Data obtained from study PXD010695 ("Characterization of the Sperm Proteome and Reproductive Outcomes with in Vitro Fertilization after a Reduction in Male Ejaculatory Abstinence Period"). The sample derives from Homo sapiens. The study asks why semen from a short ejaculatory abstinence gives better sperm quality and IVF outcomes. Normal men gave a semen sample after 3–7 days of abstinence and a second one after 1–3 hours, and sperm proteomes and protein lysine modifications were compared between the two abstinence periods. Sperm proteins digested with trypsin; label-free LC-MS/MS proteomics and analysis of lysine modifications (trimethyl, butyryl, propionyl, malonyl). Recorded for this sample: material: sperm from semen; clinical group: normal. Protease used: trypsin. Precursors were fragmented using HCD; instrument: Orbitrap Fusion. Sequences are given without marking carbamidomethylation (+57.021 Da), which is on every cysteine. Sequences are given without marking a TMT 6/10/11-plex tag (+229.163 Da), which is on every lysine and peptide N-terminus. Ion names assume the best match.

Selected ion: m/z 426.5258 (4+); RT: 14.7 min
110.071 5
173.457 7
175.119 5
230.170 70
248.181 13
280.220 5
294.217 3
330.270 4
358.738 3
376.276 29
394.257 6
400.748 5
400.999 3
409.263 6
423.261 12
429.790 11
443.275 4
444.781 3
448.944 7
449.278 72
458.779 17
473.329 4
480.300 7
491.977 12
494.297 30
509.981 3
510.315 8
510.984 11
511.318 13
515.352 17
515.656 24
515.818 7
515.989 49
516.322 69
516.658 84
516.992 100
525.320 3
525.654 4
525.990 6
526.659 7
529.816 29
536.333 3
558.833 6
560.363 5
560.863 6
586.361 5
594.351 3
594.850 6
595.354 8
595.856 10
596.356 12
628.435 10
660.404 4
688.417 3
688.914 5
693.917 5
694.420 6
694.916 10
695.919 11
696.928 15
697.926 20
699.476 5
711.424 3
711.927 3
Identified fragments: 376.28 -> y1, 429.79 -> y6++, 558.83 -> y8++, 294.22 -> b1++, 358.74 -> b2++, 423.26 -> b3++, 458.78 -> b4++, 494.30 -> b5++, 529.82 -> b6++, 586.36 -> b7++, 443.28 -> b8+++, 515.35 -> y2-NH3, 628.44 -> y3-NH3, 699.48 -> y4-NH3, 230.17 -> intact tag
Possible identities:
#1 KEEAAALRK (99%)
Chemical formula: C67[13C]12H138N17[15N]3O20
Calculated monoisotopic mass: 1702.0710 Da
Source protein: Outer dynein arm-docking complex subunit 2 (ODAD2, Q5T2S8)
Location: 333-341
Species: Homo sapiens